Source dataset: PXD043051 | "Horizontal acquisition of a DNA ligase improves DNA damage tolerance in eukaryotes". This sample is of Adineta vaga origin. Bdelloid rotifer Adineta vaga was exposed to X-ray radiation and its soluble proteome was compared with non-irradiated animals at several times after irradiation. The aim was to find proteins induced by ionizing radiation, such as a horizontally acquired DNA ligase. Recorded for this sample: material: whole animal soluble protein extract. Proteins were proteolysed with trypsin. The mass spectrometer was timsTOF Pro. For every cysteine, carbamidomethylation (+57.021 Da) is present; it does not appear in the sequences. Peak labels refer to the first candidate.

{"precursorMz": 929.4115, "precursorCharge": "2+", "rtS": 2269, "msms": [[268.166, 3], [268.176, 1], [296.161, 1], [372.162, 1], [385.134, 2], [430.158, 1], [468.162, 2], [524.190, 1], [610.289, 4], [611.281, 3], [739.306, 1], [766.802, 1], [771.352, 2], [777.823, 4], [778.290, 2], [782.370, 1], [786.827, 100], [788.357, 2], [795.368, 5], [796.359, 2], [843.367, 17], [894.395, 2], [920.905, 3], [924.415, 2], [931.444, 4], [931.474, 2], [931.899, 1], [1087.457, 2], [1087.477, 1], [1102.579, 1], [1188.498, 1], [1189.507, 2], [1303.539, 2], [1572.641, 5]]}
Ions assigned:
610.289: y5
795.368: y7 +GQ
924.415: y8 +E
1087.477: y9 +Y
1188.498: y10 +T
1303.539: y11 +D
1572.641: y14 +PN[Deamidated]G
786.827: y14++
843.367: y15++ +L
771.352: b8
777.823: y14-H2O++
268.166: b3-H2O
920.905: p-NH3++
385.134: internal PN[Deamidated]GD
1189.507: y10 M+1
ID: ATLPN[Deamidated]GDTYEGQYENGK, probability 90%
Modifications: deamidation on N5
Chemical formula: C79H116N20O32
Calculated monoisotopic mass: 1856.8065 Da
Error: +1.1 ppm
Backbone bonds with an ion: 8 of 16
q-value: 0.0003
Measured neutral mass: 1856.808 Da